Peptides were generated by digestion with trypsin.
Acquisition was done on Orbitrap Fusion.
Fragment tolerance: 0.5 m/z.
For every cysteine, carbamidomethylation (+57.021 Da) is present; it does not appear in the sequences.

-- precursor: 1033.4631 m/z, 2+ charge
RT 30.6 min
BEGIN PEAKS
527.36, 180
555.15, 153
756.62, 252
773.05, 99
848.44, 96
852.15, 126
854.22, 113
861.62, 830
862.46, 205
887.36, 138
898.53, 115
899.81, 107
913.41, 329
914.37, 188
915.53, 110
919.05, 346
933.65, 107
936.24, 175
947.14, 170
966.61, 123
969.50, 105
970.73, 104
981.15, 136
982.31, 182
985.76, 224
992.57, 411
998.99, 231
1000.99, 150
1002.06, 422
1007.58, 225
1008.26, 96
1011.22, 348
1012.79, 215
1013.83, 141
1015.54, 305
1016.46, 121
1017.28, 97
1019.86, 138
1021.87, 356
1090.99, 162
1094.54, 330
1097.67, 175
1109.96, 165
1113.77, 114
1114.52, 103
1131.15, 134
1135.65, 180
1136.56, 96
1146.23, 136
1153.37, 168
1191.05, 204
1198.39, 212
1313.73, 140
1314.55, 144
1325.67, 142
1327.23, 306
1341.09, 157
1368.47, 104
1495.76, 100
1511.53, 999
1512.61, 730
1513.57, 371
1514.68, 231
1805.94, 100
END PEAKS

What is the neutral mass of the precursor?
Mass (neutral) 2064.912 Da, computed as (m/z − 1.00728) × 2.

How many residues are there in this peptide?
It contains 19 residues.

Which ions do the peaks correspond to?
{"913.41": "y8", "1198.39": "y11 +TAL", "1511.53": "y14 +PSE", "861.62": "y16^2+ +PL", "919.05": "y17^2+ +D", "555.15": "b5", "1153.37": "b11", "914.37": "y8 13C", "1512.61": "y14 13C"}

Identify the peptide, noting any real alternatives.
#1 DNDPLPSETALCAEYGASR	99%

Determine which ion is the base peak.
m/z 1511.53: y14, the last 14 residues (PSETALCAEYGASR), charge 1+.

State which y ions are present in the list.
y8, y11, y14, y16 and y17.